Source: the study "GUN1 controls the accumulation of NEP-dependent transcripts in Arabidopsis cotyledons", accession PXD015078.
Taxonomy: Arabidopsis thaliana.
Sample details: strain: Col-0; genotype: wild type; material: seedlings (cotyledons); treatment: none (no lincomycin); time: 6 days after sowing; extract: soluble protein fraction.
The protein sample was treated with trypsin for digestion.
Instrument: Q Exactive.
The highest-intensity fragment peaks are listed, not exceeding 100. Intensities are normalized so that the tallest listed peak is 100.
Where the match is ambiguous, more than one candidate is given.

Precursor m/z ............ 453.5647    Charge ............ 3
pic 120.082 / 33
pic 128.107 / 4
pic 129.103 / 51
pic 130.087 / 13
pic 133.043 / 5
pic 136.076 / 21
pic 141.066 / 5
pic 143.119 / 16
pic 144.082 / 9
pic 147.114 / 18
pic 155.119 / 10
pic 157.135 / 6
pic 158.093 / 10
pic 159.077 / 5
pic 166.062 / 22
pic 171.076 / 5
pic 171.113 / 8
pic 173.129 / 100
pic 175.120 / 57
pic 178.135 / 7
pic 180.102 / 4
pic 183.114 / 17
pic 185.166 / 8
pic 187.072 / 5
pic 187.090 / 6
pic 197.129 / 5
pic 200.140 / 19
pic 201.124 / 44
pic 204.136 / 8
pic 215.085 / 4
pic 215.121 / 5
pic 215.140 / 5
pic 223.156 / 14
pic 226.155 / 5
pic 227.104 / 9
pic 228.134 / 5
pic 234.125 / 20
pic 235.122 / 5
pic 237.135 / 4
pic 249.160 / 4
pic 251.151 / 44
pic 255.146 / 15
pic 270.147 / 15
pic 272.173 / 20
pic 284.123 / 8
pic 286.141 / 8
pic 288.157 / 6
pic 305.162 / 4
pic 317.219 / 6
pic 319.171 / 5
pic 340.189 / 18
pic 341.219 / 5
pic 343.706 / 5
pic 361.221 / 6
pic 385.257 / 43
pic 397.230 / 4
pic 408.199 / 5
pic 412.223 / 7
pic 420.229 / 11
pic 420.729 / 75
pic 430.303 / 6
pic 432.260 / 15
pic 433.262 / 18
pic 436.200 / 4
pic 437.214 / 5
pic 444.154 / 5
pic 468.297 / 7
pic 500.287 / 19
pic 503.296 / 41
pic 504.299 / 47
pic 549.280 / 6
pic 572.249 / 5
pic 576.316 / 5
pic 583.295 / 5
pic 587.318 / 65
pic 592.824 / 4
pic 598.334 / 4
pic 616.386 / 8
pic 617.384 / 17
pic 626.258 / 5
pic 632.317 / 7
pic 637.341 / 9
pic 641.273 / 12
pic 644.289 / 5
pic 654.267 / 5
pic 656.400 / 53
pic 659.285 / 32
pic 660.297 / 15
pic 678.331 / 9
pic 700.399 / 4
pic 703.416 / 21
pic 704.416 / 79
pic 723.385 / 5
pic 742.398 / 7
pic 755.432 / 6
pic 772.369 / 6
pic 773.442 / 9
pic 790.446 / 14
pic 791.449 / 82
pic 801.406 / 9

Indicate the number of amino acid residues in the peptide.
Residue count: 12.

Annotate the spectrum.
133.043 → immonium C(cam)
158.093 → y1-NH3
175.120 → y1
226.155 → b2
255.146 → y2-NH3
272.173 → y2
385.257 → y3
412.223 → b4
500.287 → y4
572.249 → b5
587.318 → y5
641.273 → b6-H2O
659.285 → b6
700.399 → y6
772.369 → b7

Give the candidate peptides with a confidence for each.
KPGEC(+57.02)SLSDLPR
ID confidence: 99%

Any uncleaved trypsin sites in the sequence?
The peptide contains none.

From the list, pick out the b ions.
b2, b4, b5, b6 and b7.